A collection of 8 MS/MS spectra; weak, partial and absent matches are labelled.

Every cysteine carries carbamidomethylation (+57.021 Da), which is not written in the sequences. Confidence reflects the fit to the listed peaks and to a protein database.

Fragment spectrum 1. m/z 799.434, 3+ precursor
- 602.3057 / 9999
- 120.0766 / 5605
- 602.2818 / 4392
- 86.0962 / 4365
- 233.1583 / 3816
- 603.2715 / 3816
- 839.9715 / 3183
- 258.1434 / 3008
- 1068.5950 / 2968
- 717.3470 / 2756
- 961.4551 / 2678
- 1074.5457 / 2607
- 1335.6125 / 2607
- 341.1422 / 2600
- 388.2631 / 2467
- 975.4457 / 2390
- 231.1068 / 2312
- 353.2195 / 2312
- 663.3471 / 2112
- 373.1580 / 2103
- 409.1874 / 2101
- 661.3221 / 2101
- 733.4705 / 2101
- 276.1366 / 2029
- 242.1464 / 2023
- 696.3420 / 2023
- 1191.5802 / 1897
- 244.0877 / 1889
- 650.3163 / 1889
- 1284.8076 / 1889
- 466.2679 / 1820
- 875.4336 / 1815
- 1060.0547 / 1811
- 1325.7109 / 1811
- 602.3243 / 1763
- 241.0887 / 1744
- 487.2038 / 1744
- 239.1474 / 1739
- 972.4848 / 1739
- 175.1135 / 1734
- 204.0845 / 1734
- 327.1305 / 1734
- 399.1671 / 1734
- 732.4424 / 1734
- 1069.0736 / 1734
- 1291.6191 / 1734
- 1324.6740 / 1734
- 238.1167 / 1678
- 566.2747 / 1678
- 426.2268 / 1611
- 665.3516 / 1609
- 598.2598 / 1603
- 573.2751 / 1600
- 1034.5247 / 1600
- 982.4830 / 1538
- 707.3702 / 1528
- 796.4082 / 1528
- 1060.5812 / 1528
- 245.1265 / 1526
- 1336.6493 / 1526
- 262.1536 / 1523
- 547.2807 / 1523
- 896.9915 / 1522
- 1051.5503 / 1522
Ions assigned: 388.2631 y3+ | 961.4551 y9+ | 1074.5457 y10+ | 1324.6740 y12+ | 839.9715 y16++ | 258.1434 y2-NH3+ | 1060.0547 y20-NH3++ | 86.0962 immonium L/I
Ranking: {"IFQESIGLAIHLLDGGNTEIQK": 0.50, "another sequence or form": 0.50}

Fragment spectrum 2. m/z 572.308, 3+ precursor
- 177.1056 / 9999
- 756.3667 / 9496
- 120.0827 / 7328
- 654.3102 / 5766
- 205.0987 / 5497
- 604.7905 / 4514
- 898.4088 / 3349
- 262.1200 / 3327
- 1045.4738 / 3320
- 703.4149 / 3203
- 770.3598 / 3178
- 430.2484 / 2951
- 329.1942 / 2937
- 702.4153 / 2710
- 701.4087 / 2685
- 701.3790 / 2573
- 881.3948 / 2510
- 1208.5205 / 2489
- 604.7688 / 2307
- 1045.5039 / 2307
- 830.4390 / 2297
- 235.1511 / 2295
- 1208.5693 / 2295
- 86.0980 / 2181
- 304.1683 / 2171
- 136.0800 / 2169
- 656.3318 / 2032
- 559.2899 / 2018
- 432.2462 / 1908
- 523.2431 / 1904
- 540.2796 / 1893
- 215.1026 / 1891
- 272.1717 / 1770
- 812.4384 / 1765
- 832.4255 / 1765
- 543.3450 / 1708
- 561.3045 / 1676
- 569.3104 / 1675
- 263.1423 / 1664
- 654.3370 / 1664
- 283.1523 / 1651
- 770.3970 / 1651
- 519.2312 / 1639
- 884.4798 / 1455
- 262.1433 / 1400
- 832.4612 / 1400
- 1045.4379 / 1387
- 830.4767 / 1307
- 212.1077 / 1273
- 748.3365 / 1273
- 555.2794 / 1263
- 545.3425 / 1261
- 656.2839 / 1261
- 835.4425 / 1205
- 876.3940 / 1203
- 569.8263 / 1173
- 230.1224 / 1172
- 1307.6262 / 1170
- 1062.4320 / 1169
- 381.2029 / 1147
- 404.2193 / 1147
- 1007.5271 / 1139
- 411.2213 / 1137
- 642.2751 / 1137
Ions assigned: no ion series assigned
Ranking: none found

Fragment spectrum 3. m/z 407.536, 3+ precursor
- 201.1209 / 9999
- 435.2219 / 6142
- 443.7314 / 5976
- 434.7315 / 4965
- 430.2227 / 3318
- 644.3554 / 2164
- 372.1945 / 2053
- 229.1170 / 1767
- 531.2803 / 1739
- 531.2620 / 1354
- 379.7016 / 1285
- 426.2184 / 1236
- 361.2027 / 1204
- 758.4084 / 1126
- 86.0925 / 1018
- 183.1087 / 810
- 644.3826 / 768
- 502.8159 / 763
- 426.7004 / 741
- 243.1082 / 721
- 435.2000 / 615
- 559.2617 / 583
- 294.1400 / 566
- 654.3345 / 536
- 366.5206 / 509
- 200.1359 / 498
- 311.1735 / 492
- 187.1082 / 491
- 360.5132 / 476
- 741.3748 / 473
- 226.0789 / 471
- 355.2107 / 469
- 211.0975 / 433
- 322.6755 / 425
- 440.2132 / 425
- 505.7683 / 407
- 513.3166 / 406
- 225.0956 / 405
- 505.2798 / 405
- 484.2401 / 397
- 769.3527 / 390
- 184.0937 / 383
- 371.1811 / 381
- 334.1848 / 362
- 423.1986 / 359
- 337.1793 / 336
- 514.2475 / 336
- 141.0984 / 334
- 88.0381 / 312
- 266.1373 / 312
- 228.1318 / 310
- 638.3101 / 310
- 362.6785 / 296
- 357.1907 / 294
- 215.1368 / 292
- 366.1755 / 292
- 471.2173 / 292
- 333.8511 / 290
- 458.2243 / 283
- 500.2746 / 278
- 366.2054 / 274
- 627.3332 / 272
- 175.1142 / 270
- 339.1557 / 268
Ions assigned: no ion series assigned
Ranking: not identified

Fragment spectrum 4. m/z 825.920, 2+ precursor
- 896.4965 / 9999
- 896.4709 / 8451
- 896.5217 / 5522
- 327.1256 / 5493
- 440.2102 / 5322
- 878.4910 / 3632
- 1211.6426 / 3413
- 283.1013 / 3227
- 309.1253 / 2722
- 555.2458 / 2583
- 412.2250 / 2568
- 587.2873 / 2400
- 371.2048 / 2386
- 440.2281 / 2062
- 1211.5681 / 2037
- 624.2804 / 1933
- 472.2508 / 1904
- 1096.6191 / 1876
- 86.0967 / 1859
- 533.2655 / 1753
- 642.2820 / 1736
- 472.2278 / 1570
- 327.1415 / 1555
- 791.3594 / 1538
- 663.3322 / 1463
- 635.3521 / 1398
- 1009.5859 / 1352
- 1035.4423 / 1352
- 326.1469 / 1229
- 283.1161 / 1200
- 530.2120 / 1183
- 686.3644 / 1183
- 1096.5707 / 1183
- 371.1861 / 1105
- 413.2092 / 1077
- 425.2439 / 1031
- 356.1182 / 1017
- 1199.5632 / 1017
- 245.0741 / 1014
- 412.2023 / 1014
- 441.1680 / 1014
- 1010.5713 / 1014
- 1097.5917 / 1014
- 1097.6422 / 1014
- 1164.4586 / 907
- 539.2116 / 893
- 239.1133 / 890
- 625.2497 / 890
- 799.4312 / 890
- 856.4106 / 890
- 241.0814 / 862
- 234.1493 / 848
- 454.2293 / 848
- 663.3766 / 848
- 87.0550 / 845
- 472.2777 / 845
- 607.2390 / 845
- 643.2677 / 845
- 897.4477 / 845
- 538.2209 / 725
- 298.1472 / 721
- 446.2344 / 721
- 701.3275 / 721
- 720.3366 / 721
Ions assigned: no ion series assigned
Ranking: not identified

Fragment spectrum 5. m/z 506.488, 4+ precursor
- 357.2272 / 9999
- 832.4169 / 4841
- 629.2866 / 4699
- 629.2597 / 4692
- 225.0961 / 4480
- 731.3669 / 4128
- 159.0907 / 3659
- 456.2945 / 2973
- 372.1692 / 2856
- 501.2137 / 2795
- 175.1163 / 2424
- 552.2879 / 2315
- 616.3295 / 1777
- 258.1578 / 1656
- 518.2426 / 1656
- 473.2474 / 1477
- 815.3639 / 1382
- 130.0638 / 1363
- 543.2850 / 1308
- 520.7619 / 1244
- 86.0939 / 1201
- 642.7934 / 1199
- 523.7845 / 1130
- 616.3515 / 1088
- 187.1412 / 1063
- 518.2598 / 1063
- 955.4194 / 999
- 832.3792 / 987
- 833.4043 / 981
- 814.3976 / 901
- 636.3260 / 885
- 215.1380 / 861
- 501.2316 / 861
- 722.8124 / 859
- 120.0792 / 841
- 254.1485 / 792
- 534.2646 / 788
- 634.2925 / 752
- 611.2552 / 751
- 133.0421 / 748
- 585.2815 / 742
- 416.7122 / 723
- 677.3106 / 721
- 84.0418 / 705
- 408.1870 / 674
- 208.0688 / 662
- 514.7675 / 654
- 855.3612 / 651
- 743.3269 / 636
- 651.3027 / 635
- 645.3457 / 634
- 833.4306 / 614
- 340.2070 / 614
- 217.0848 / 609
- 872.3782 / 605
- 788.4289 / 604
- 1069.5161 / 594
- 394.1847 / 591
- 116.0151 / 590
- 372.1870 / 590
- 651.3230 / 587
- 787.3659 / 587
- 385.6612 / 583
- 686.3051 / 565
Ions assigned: no ion series assigned
Ranking: unknown

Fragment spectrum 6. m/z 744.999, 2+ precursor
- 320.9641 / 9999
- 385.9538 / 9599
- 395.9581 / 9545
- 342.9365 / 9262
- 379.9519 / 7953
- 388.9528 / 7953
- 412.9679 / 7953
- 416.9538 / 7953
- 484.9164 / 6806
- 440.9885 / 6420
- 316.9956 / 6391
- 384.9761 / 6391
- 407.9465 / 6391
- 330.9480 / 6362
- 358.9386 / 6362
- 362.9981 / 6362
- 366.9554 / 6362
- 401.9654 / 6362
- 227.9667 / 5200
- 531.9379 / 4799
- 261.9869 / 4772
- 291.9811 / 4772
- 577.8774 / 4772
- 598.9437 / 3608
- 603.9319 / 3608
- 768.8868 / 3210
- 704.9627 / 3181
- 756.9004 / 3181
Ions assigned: no ion series assigned
Ranking: unknown

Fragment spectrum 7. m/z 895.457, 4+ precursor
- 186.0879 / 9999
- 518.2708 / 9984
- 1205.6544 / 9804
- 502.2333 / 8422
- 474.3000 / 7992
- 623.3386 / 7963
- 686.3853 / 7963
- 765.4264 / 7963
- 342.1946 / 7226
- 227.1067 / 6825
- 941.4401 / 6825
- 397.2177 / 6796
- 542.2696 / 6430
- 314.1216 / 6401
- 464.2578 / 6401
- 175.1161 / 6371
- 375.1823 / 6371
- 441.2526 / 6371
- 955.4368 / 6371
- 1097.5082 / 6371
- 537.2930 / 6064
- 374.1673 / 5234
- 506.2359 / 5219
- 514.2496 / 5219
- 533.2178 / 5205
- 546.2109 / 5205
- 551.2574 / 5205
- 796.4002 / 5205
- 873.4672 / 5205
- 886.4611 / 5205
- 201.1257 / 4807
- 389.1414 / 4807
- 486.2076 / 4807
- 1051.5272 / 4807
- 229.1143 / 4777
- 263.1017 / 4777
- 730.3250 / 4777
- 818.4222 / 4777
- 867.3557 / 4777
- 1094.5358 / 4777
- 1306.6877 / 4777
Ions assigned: 623.3386 y5+ | 765.4264 y7+ | 1205.6544 y11+ | 1306.6877 y12+ | 1051.5272 y19++ | 186.0879 b2+ | 389.1414 b4-NH3+ | 502.2333 b5-NH3+
Ranking: {"ANYGLVEPIPFEFPPTSVQWTPETLAAFDLTK": 0.60, "another sequence or form": 0.40}

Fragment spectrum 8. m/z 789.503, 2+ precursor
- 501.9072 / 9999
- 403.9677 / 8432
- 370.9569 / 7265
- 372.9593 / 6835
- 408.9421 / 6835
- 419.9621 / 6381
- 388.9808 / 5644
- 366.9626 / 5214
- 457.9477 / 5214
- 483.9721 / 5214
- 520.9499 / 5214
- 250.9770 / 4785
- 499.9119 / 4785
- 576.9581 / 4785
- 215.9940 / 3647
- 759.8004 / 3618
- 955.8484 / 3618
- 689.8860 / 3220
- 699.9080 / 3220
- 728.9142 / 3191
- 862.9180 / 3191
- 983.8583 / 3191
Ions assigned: no ion series assigned
Ranking: none found

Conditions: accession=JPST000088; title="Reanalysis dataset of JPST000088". The analysed material came from Homo sapiens. Raw data were re-searched with three search engines and a combined score under target-decoy FDR control. Runs are repeated analyses of the same fibroblast line, with no experimental groups. Digested with trypsin. Instrument for these spectra: TripleTOF 5600.